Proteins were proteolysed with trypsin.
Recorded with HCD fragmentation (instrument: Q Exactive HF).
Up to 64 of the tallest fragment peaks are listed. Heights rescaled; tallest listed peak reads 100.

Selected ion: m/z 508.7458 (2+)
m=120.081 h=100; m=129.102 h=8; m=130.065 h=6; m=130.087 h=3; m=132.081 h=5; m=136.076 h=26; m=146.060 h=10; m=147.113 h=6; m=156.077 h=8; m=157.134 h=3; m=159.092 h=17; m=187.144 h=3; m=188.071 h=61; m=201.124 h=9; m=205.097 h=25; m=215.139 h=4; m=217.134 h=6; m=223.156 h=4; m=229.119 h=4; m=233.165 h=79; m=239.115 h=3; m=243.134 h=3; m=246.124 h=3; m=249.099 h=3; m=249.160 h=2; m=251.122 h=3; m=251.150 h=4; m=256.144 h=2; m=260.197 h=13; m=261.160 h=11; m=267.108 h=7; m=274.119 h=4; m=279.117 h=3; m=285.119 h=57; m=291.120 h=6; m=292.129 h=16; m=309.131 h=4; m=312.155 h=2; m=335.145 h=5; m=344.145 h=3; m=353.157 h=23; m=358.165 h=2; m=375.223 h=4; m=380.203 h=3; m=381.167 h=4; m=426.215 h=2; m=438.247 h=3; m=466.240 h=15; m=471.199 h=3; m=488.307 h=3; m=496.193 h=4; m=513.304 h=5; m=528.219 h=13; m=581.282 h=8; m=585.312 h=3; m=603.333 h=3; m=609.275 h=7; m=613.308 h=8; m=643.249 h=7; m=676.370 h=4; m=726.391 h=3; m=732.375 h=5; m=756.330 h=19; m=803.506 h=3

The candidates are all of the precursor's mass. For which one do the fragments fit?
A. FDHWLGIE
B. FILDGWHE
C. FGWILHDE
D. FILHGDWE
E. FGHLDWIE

Choose B, FILDGWHE. b and y ion matches: 0 for A, 7 for B, 1 for C, 3 for D and 1 for E.

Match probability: 98%
What each peak is: 120.081 immonium F | 159.092 immonium W | 201.124 LD-28 internal | 229.119 LD internal | 233.165 a2 | 261.160 b2 | 267.108 y2-18 | 285.119 y2 | 381.167 GWH internal | 426.215 b7-18^2 | 471.199 y3 | 496.193 DGWH internal | 528.219 y4 | 643.249 y5 | 732.375 b6 | 756.330 y6